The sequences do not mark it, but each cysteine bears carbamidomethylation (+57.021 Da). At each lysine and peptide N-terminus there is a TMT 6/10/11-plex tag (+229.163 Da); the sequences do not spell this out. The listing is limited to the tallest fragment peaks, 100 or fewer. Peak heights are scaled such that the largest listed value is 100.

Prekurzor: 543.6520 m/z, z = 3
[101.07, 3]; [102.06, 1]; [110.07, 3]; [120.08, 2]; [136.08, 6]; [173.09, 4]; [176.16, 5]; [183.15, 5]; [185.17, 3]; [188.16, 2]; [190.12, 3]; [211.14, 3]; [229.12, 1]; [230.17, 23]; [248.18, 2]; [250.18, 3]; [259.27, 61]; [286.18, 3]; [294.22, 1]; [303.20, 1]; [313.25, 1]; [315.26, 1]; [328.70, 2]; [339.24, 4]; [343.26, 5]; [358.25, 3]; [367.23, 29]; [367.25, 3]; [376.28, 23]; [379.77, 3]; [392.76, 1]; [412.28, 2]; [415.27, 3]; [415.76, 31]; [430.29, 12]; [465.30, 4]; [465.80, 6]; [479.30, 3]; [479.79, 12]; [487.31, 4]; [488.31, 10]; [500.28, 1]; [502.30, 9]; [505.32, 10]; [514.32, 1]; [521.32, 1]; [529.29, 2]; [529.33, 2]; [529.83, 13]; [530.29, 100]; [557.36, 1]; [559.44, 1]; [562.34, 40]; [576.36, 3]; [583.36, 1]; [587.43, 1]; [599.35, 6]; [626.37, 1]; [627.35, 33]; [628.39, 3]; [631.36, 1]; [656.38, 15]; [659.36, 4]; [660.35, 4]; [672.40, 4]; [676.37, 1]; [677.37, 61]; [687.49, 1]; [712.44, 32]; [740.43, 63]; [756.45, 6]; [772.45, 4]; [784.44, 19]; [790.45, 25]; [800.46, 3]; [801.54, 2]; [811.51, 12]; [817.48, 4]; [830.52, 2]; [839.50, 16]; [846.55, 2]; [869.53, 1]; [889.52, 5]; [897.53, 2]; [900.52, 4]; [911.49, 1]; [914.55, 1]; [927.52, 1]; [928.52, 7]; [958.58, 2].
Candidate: HYPLVIN[Deamidated]GEK (confidence 0.99)
PTMs: deamidation on N7; Formula: C70[13C]8H123N15[15N]2O20; Theoretical neutral mass: 1627.9339 Da; Cleavages seen: 9 of 9; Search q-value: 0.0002; Species: Bacillus subtilis; Observed mass: 1627.934 Da
Fragment matches: b2 (530.29) | b4 (740.43) | y4 (677.37) | y3 (562.34) | b3 (627.35) | a4 (712.44) | b1 (367.23) | y5 (790.45) | cleaved tag (230.17) | y1 (376.28) | b5 (839.50) | a5 (811.51) | y2 (505.32) | a2 (502.30) | Y immonium (136.08) | a3 (599.35) | int(PL-CO) (183.15) | y6 (889.52) | y4-NH3 (660.35) | y4-H2O (659.36) | y2-H2O (487.31) | y5-H2O (772.45) | a1 (339.24) | int(PL) (211.14) | H immonium (110.07) | E immonium (102.06) | int(IN[Deamidated]) (229.12)

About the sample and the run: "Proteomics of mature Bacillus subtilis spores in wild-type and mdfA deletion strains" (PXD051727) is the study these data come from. Taxonomy: Bacillus subtilis PY79. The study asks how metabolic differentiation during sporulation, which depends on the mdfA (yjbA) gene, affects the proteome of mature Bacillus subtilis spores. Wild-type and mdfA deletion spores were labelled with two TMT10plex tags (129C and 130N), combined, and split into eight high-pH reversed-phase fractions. Experimental condition: strain: PY79; material: mature spores; extract: high pH reversed-phase peptide fraction; fraction: 3. Digestion protease: trypsin. Instrument used: Orbitrap Fusion.